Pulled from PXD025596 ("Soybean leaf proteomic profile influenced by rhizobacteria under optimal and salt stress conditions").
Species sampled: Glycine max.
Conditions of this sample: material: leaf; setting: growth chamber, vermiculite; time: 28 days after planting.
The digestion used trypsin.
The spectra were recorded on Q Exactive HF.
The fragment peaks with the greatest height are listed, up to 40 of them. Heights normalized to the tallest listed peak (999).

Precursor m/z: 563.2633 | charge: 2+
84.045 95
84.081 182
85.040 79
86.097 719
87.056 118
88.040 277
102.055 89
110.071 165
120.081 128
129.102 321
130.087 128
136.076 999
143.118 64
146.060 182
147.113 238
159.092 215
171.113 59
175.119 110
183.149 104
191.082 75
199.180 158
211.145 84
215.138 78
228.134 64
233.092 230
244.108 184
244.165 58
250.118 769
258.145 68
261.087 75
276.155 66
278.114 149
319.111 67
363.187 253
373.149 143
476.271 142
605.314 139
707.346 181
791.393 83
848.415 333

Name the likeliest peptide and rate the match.
NYGWELSEK
Match confidence: 0.99
Not ruled out: none

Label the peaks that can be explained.
136.076 is Imm-Y | 250.118 is a2 | 86.097 is Imm-L/I | 848.415 is y7 | 129.102 is y1-H2O | 363.187 is y3 | 147.113 is y1 | 159.092 is Imm-W | 244.108 is int. GW | 84.081 is Imm-K-NH3 | 278.114 is b2 | 373.149 is int. GWE | 476.271 is y4 | 605.314 is y5 | 130.087 is y1-NH3 | 87.056 is a1 | 84.045 is Imm-E-H2O | 102.055 is Imm-E | 791.393 is y6 | 261.087 is b2-NH3 | 258.145 is y2-H2O | 276.155 is y2

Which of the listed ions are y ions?
y1, y2, y3, y4, y5, y6 and y7.

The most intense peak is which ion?
It is Imm-Y at m/z 136.076: the immonium ion of tyrosine.